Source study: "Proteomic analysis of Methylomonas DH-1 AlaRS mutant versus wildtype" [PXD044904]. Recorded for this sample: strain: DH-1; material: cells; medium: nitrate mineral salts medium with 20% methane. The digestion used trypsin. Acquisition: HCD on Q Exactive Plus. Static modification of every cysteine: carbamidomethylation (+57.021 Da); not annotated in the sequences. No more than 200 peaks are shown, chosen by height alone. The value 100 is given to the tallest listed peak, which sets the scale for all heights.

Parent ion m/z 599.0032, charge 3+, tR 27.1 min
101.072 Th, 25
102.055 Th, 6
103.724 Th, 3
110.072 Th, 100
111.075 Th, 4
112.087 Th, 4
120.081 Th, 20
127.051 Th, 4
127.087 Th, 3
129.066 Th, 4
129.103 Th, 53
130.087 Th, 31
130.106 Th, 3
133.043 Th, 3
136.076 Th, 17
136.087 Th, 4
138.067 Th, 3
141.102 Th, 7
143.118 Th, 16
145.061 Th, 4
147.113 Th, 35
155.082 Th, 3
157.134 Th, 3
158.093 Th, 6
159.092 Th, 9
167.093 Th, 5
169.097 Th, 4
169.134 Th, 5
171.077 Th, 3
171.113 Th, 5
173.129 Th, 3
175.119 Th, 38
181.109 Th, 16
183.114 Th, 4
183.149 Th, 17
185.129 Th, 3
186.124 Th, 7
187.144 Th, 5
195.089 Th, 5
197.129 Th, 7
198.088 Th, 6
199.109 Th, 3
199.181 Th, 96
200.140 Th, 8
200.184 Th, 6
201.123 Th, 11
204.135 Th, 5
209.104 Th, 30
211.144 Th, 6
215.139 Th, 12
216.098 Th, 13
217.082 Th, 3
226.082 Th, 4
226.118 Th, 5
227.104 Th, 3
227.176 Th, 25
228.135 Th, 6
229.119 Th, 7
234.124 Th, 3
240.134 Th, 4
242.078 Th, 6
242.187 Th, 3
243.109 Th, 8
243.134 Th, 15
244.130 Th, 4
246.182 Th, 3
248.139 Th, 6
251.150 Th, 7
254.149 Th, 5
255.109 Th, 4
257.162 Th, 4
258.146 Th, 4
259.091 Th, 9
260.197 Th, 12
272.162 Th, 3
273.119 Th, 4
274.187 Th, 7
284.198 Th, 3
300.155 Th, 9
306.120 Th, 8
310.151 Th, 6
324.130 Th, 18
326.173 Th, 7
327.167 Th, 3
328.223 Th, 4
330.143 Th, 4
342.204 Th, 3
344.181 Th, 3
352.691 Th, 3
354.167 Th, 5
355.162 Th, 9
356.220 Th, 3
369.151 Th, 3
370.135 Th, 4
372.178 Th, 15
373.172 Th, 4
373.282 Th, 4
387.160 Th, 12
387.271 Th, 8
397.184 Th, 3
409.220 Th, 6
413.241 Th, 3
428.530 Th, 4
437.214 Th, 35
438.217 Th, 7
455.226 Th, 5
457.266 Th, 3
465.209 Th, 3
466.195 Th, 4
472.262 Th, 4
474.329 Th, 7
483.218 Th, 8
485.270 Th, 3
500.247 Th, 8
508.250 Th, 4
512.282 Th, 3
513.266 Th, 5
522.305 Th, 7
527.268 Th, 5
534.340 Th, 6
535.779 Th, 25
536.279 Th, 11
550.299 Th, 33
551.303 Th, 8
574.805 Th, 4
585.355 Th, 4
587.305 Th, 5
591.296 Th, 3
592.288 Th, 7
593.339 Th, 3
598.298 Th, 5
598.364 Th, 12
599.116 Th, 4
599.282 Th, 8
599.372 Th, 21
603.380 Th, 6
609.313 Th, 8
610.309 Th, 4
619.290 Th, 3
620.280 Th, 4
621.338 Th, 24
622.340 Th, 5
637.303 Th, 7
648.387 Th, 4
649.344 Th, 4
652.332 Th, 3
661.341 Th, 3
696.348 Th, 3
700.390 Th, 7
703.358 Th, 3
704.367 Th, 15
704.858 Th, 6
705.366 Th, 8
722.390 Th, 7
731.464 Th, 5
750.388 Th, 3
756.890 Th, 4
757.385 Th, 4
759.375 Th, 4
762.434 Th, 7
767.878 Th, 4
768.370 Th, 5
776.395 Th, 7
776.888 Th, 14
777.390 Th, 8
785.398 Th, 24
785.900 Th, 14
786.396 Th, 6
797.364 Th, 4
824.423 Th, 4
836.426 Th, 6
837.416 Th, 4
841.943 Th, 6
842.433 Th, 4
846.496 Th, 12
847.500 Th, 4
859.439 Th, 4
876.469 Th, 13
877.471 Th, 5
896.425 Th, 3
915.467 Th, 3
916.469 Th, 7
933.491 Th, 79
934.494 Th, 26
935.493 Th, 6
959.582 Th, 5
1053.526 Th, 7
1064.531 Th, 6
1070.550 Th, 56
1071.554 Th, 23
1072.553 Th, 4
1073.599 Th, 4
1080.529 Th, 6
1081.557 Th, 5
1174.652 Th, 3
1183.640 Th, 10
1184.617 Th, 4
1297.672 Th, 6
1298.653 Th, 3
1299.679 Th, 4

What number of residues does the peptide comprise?
It has 16 residues.

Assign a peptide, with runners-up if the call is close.
HADLLATNLDKETLIK 0.99

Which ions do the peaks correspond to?
102.055 [Imm-E], 110.072 [Imm-H], 111.075 [Imm-H isotope], 129.103 [y1-H2O], 130.087 [y1-NH3], 130.106 [y1-H2O isotope], 147.113 [y1], 181.109 [a2], 187.144 [y3++], 209.104 [b2], 242.187 [y2-H2O], 260.197 [y2], 300.155 [internal ADL], 306.120 [b3-H2O], 324.130 [b3], 326.173 [internal ETL-H2O], 328.223 [internal TLI], 342.204 [internal DLL], 344.181 [internal ETL], 352.691 [b7-H2O++], 355.162 [internal DKE-H2O], 373.172 [internal DKE], 373.282 [y3], 409.220 [a4], 413.241 [internal ADLL], 437.214 [b4], 438.217 [b4 isotope], 457.266 [internal ETLI], 474.329 [y4], 522.305 [a5], 550.299 [b5], 551.303 [b5 isotope], 585.355 [y5-H2O], 593.339 [a6], 603.380 [y5], 621.338 [b6], 622.340 [b6 isotope], 652.332 [b12-H2O++], 661.341 [b12++], 703.358 [b13-NH3++], 704.367 [b7-H2O], 705.366 [b7-H2O isotope], 722.390 [b7], 731.464 [y6], 836.426 [b8], 846.496 [y7], 847.500 [y7 isotope], 959.582 [y8], 1064.531 [b10]
Another precursor seems to contribute: LLGSQNLHGNNNFLVR/3 at m/z 599.32, with 175.119 [y1], 227.176 [b2], 274.187 [y2], 284.198 [b3], 387.271 [y3], 534.340 [y4], 648.387 [y5], 876.469 [y7], 933.491 [y8], 1070.550 [y9], 1183.640 [y10], 1297.672 [y11]